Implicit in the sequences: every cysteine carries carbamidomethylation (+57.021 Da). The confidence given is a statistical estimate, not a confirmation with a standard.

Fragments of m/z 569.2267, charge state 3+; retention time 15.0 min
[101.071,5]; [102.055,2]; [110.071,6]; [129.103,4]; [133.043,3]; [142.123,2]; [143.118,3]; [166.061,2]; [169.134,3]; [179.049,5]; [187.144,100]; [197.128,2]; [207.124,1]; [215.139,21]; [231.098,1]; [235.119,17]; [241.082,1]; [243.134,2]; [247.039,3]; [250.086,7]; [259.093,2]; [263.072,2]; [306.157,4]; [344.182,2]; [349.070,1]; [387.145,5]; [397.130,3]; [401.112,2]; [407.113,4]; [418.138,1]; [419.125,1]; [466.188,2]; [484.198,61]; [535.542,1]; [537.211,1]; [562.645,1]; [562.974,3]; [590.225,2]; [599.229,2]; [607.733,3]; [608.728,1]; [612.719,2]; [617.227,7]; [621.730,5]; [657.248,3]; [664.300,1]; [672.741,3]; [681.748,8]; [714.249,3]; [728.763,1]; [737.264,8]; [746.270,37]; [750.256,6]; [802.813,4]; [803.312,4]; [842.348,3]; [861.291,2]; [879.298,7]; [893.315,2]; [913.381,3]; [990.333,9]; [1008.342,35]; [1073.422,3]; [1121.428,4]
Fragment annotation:
179.049	y1 +C
250.086	y2 +A
387.145	y3 +H
484.198	y4 +P
599.229	y5 +D
714.249	y6 +D
842.348	y7 +K
913.381	y8 +A
1073.422	y9 +C
537.211	y9++
617.227	y10++ +C
681.748	y11++ +E
746.270	y12++ +E
802.813	y13++ +L
535.542	y13+++
215.139	b2 +TL
344.182	b3 +E
466.188	y4-H2O
672.741	y11-H2O++
737.264	y12-H2O++
197.128	b2-H2O
187.144	a2
207.124	int. PH-CO
231.098	int. EE-CO
235.119	int. PH
241.082	int. EE-H2O
243.134	int. LE
259.093	int. EE
306.157	int. PHA
401.112	int. EEC-H2O
419.125	int. EEC
102.055	imm E
110.071	imm H
133.043	imm C(cam)
803.312	y13++ isotope
Plausible peptides:
  TLEECCAKDDPHAC [high, 99%]
Molecular formula: C66H104N20O27S3
Calculated mass: 1704.6542 Da
Precursor mass error: +2.4 ppm
Intensity explained: 73%
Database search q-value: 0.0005
Observed mass: 1704.658 Da
Residues whose order the peaks leave open: none

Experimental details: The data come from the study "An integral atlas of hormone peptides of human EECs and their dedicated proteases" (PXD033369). Source organism: Homo sapiens. Human ileum-derived organoids with doxycycline-inducible NEUROG3 were differentiated into enteroendocrine cells to study prohormone processing. CRISPR-Cas9 knockouts of hormone-processing proteases (PCSK1, PCSK2, PCSK1/PCSK2, CPE, CPB1 and others) were compared with parental and wild-type sibling clones by peptidomics of intracellular lysates and stimulated secretomes, in technical triplicates. Lysates: urea lysis, methanol/chloroform peptide extraction; supernatants acidified. Reduction/alkylation, Oasis HLB SPE. Nano-LC C18 (Poroshell 50 cm), 95 min gradient, Orbitrap Exploris 480 DDA, stepped HCD. Sample details: genotype: wild type. The peptides went into the measurement without being digested by a protease. Instrument: Orbitrap Exploris 480.